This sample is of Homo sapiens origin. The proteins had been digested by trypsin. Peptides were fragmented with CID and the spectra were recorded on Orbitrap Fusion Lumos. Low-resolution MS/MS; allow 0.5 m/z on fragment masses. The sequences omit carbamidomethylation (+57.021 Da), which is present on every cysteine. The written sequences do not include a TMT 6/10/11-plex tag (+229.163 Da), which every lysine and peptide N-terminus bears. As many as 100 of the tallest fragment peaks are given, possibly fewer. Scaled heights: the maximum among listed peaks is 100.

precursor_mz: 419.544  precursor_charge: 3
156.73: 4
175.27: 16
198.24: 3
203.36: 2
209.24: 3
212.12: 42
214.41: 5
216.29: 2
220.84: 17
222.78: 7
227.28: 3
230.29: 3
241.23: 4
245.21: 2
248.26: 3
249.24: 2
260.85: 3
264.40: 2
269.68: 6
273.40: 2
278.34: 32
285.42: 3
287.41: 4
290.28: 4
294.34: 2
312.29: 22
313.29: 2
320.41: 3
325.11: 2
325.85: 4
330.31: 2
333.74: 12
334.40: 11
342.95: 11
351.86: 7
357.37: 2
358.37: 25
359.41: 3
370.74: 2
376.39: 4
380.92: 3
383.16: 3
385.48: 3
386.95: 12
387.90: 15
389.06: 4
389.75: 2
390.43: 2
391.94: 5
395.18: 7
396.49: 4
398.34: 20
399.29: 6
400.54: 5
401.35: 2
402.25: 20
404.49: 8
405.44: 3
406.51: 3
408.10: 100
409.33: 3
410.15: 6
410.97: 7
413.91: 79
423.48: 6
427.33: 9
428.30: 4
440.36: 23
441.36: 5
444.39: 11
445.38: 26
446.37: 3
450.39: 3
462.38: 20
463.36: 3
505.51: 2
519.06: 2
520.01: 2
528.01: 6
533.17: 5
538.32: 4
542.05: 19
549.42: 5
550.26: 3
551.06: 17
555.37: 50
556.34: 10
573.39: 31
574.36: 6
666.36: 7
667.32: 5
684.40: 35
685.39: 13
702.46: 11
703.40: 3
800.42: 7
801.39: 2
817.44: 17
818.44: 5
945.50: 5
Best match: QSQEDQHR - firm
Modifications: only the fixed ones
Formula: C47[13C]4H82N17[15N]O19
Calculated mass: 1255.6108 Da
Explained intensity: 48%
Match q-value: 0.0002
Protein: Neuroguidin (NGDN, Q8NEJ9)
Position in protein: 231-238
Species: Homo sapiens
Fragment annotation:
175.27,y_1
220.84,y_3^2+
278.34,y_4^2+
312.29,y_2
333.74,y_5-H2O^2+
342.95,y_5^2+ or b_4-H2O^2+
358.37,b_1
359.41,b_1 isotope
413.91,precursor-H2O^3+
427.33,b_2-H2O
440.36,y_3
441.36,y_3 isotope
445.38,b_2
446.37,b_2 isotope
450.39,y_7^2+
542.05,b_7^2+
555.37,y_4
573.39,b_3
574.36,b_3 isotope
684.40,y_5
685.39,y_5 isotope
702.46,b_4
703.40,b_4 isotope
817.44,b_5
818.44,b_5 isotope
945.50,b_6